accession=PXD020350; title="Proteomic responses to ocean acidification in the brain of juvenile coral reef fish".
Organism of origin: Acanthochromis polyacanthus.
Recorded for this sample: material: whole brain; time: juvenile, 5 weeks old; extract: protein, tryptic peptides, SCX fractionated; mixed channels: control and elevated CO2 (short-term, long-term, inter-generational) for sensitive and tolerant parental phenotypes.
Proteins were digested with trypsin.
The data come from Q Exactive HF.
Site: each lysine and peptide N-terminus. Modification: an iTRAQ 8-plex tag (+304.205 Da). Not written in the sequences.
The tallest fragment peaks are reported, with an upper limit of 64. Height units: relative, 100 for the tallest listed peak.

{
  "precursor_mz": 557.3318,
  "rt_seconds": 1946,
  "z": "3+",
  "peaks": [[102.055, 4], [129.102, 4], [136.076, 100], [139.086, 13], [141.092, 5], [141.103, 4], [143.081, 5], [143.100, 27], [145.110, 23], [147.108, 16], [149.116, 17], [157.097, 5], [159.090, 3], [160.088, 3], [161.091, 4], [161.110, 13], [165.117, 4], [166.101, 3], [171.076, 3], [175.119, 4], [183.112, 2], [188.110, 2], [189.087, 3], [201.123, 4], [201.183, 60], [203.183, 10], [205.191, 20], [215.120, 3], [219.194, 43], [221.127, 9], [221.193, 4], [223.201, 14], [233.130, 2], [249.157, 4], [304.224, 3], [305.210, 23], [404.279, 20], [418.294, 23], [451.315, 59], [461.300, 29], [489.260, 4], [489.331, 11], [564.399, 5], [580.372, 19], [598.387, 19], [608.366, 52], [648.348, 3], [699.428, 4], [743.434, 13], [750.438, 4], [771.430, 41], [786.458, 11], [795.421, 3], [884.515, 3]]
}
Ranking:
  VGFYISTFK (prob. 99%)
Chemical formula: C67[13C]14H124N16[15N]2O19
Bonds covered: 8 of 8
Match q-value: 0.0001
Organism: Acanthochromis polyacanthus
Measured neutral mass: 1668.974 Da
Fragment matches: 136.08 Y immonium; 451.32 y1; 608.37 b3; 771.43 b4; 461.30 b2; 305.21 tag ion; 404.28 b1; 598.39 y2; 580.37 a3; 743.43 a4; 786.46 y4; 699.43 y3; 161.09 int. ST-CO; 201.12 int. IS; 189.09 int. ST; 171.08 int. ST-H2O; 884.52 b5; 183.11 int. IS-H2O